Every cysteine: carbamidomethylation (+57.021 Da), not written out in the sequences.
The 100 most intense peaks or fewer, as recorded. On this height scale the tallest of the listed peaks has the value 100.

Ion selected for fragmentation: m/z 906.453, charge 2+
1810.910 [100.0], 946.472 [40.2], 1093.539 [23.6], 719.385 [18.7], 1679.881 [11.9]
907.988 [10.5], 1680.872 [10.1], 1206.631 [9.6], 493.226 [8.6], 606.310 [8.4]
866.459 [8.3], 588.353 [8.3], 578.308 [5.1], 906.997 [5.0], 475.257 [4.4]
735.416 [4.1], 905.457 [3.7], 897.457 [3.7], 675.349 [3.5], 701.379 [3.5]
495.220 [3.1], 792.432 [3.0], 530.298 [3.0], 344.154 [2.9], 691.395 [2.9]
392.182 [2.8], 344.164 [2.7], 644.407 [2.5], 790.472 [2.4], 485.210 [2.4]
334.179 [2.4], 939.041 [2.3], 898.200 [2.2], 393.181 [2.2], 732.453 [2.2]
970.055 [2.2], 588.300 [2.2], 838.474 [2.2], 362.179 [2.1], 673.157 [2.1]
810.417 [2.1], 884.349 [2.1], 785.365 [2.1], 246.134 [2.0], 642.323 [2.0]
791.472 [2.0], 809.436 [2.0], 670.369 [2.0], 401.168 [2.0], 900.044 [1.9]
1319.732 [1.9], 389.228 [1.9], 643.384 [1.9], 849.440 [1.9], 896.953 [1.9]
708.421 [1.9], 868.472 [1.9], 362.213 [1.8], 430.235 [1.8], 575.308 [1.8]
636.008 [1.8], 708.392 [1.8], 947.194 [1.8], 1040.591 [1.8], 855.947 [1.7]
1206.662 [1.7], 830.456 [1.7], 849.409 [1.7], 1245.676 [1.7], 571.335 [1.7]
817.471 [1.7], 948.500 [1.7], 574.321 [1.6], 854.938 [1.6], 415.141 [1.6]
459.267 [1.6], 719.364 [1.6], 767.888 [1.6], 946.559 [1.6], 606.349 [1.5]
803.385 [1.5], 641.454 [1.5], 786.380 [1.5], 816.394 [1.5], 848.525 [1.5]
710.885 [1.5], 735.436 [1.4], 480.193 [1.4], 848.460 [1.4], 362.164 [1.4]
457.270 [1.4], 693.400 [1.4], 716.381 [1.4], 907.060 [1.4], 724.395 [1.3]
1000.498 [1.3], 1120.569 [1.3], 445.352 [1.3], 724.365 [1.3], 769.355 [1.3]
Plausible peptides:
- MPYTLLFPSSEGGVTGR, 90%
Chemical formula: C81H126N20O25S; Calculated mass: 1810.8924 Da; Intensity explained: 32%; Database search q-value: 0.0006; Measured neutral mass: 1810.891 Da
Fragment matches:
475.257 int PYTL
578.308 a(5)
588.300 b(5)-H2O
606.310 b(5)
675.349 y(7)
691.395 a(6)
701.379 b(6)-H2O
710.885 y(14)^2+
719.385 b(6)
735.416 int PYTLLF
849.409 y(9)
866.459 b(7)
897.457 p-H2O^2+
946.472 y(10)
1093.539 y(11)
1206.631 y(12)

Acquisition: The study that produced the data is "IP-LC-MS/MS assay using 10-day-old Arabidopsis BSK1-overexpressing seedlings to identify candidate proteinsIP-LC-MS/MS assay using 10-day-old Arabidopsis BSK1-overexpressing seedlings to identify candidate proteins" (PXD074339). Origin (species): Arabidopsis thaliana. Seedling proteins extracted in sucrose/Tris buffer, anti-GFP magnetic bead immunoprecipitation, DTT reduction, iodoacetamide alkylation, trypsin digestion; Easy-nLC 1200 coupled to timsTOF Pro LC-MS/MS. Sample details: material: seedlings; time: 10 days; extract: anti-GFP immunoprecipitation. Proteolytic enzyme: trypsin. Instrument: timsTOF Pro; fragmentation: CID.